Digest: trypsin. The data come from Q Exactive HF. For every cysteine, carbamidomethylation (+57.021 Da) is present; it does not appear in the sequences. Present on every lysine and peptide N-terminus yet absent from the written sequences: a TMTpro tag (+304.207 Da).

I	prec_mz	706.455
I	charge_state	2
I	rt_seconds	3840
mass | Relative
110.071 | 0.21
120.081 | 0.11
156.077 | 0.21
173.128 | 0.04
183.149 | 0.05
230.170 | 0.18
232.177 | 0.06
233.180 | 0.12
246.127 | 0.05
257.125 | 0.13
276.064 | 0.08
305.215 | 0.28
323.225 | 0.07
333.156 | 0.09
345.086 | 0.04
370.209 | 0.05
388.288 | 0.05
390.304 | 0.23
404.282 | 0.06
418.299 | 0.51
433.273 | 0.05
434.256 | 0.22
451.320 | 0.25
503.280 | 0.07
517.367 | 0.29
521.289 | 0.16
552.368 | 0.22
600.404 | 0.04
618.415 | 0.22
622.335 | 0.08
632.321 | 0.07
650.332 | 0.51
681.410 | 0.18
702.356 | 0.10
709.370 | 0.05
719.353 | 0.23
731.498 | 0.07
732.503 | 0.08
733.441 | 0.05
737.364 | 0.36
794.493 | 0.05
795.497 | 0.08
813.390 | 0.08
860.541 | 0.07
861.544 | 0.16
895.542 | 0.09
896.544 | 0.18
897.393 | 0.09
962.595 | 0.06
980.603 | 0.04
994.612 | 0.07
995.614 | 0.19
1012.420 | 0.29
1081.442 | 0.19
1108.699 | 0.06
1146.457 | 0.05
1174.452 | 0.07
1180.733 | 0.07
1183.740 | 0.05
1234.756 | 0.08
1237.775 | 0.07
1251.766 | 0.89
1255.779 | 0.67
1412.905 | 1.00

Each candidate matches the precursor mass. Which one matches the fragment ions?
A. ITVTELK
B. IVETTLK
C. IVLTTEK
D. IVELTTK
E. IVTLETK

E fits best. b and y ion matches: 5 for A, 5 for B, 7 for C, 7 for D and 11 for E.

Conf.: 99%
Peaks accounted for:
  451.320 y1
  552.368 y2
  681.410 y3
  794.493 y4
  895.542 y5
  994.612 y6
  418.299 b1
  517.367 b2
  618.415 b3
  731.498 b4
  860.541 b5
  600.404 b3-18
  390.304 a1
  305.215 cleaved tag